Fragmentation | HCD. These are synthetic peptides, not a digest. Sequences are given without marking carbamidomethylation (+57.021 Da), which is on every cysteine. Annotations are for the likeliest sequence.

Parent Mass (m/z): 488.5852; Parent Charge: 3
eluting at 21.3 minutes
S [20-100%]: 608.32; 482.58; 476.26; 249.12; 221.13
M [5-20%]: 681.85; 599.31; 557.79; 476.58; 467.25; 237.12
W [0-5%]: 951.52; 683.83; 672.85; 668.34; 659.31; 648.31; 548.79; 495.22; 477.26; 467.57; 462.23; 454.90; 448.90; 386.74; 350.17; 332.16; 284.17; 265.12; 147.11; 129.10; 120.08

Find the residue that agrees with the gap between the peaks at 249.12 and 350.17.
The gap equals 101.05 and corresponds to threonine (T), which has a residue mass of 101.05.

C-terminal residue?
Lysine, K.

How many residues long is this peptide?
12 residues in total.

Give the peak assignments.
y1	147.11
y2	284.17
y8	951.52
y8++	476.26
y9++	557.79
y10++	608.32
y11++	681.85
y11+++	454.90
b2	249.12
b3	350.17
y1-H2O	129.10
y8-H2O++	467.25
y9-H2O++	548.79
y10-H2O++	599.31
y11-H2O++	672.85
b3-H2O	332.16
b4-H2O	495.22
a2	221.13
prec-H2O+++	482.58
internal TY-CO	237.12
internal TY	265.12
imm F	120.08

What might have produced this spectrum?
TFTYPSAFHKHK [0.99]